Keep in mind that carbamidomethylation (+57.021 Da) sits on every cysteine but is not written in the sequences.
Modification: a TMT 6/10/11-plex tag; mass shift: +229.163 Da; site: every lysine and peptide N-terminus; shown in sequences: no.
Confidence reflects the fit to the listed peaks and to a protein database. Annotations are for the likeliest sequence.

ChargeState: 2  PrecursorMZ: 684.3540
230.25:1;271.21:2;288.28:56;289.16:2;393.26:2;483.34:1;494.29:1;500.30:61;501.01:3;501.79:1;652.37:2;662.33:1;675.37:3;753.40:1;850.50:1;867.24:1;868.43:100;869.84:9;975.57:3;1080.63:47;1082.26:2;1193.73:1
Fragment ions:
288.28,y2 +LR
500.30,y4 +PD
975.57,y9
393.26,b1 +Y
494.29,b2 +T
652.37,b4 +GT
753.40,b5 +T
868.43,b6 +D
1080.63,b8 +PD
271.21,y2-NH3
850.50,b6-H2O
675.37,prec-H2O 2+
Match: YTGTTDPDLR (almost certain)
Calculated mass: 1366.6931 Da; Measured neutral mass: 1366.693 Da; Specificity: one end was not made by the enzyme; Order not fixed by the main ion series: G3-T4, P7-D8, L9-R10

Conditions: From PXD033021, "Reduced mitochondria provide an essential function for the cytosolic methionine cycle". The sample was taken from Paratrimastix pyriformis. Differential centrifugation fractions (9 pellets plus cytosol); SP3 trypsin digestion; TMT10plex labelling; pooled and high-pH reversed-phase fractionated into 8 fractions; nanoLC on 50 cm EASY-Spray column, Orbitrap Fusion SPS-MS3. Sample conditions: material: cells; tmt channels: differential centrifugation subcellular fractions (LOPIT). Proteins were cut into peptides with trypsin. Acquired on Orbitrap Fusion with CID. Fragment tolerance: 0.5 m/z.